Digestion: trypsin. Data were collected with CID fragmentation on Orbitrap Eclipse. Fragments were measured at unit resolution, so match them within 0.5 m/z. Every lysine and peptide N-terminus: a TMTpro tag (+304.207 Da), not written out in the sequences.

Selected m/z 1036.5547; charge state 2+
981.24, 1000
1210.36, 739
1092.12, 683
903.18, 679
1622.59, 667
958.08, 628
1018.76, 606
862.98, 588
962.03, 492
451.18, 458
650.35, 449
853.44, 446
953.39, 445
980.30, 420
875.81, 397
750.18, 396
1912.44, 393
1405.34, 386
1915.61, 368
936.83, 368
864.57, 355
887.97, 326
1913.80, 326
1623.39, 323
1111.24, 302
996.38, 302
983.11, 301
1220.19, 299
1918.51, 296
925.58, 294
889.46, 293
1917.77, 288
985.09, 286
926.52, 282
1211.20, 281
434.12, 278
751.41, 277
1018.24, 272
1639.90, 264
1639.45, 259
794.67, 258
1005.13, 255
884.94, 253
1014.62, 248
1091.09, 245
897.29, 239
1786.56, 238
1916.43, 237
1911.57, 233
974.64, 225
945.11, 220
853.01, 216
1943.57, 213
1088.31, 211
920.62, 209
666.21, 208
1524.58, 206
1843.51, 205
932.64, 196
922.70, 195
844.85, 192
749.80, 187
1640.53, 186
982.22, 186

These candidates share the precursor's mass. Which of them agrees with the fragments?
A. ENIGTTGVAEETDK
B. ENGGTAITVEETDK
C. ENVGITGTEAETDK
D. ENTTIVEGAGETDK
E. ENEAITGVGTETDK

Option D: ENTTIVEGAGETDK.

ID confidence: probable
Fragment ions: 981.24 y7, 451.18 y1, 853.44 y5, 750.18 b4, 1405.34 b11, 434.12 b1, 945.11 b6-NH3, 1524.58 y12, 982.22 y7 13C